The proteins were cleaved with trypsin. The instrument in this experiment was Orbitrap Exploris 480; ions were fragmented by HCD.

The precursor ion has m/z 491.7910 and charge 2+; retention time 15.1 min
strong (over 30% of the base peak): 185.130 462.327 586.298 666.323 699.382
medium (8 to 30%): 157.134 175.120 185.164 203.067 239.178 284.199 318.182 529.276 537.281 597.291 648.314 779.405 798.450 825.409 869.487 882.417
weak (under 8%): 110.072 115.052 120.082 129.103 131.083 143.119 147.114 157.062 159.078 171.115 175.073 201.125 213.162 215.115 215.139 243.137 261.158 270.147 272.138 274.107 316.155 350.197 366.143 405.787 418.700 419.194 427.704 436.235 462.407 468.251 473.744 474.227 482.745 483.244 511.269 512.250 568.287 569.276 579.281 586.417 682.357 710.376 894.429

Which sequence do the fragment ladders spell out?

From precursor m/z 491.7910 and charge 2+, the neutral mass comes to 981.567 Da.

Beginning at water plus a proton (19.018), read the y ions from the C-terminus:
y1 147.114: +128.096 = K
y? 261.158: +114.044 = a gap consistent with N, or G + G
y? 318.182: +57.024 = G
y? 529.276: +211.094 = a gap that could be N + P
y? 586.298: +57.022 = G
y? 699.382: +113.084 = L/I
y? 798.450: +99.068 = V
y? 869.487: +71.037 = A
Remaining mass between the last y ion and MH+: 113.09 = L/I

b ions in order from the N-terminus, measured from a proton (1.007):
b2 185.130: +184.123 = a gap that could be A + L/I
b3 284.199: +99.069 = V

Together the steps give LAVLG[gap 211.094]G[gap 114.044]K, with each open stretch written as its mass. Leu and Ile weigh the same, so both are written L.

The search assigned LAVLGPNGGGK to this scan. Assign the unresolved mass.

Gap 211.094 -> PN (211.096)
Gap 114.044 -> GG (114.043)
Peptide mass: 981.561 Da (calculated).

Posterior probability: 0.99
Ions assigned: 115.052 [internal GG] | 129.103 [y1-H2O] | 143.119 [internal AV-CO] | 147.114 [y1] | 157.134 [a2] | 171.115 [internal AV] | 185.130 [b2] | 185.164 [internal VL-CO] | 213.162 [internal VL] | 261.158 [y3] | 284.199 [b3] | 318.182 [y4] | 350.197 [y8^2] | 512.250 [y6-NH3] | 529.276 [y6] | 569.276 [y7-NH3] | 586.298 [y7] | 682.357 [y8-NH3] | 699.382 [y8] | 798.450 [y9] | 869.487 [y10]
Further peaks fit a co-eluting peptide: SDIETFNR/2 at m/z 491.24, with 175.120 [y1] | 203.067 [b2] | 436.235 [y3] | 537.281 [y4] | 666.323 [y5] | 779.405 [y6]